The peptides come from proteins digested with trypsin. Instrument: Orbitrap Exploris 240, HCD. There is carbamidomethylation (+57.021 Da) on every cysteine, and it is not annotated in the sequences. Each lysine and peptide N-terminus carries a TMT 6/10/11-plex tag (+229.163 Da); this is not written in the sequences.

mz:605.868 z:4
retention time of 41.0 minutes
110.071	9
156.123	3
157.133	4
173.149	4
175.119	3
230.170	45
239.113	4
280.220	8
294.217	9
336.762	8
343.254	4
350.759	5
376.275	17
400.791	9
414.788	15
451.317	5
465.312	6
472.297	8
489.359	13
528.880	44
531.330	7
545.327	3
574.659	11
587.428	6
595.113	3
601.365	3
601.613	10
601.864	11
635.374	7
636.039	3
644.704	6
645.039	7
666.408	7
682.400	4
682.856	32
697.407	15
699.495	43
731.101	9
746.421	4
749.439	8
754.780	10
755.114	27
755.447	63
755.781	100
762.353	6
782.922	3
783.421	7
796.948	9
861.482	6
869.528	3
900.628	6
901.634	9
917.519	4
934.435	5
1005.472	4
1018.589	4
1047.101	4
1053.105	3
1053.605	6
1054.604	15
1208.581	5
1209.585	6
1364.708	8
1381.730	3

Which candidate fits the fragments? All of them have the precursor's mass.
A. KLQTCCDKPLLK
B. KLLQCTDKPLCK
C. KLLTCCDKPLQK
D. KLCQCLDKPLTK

Option A. A count of matched b and y ions gives 20 for A, 7 for B, 6 for C and 6 for D.

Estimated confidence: 99%
Fragment ions:
- 376.28: y1 +K
- 489.36: y2 +L
- 699.50: y4 +PL
- 528.88: y5(2+) +K
- 666.41: y7(2+) +CD
- 746.42: y8(2+) +C
- 796.95: y9(2+) +T
- 917.52: y11(2+) +LQ
- 587.43: b1 +K
- 294.22: b1(2+)
- 350.76: b2(2+) +L
- 414.79: b3(2+) +Q
- 465.31: b4(2+) +T
- 545.33: b5(2+) +C
- 1364.71: b7 +CD
- 682.86: b7(2+)
- 861.48: b8(2+) +K
- 574.66: b8(3+)
- 644.70: b10(3+) +PL
- 682.40: b11(3+) +L
- 601.37: parent-18(4+)
- 601.61: parent-17(4+)
- 230.17: intact tag
- 601.86: parent-17(4+) isotope
- 645.04: b10(3+) isotope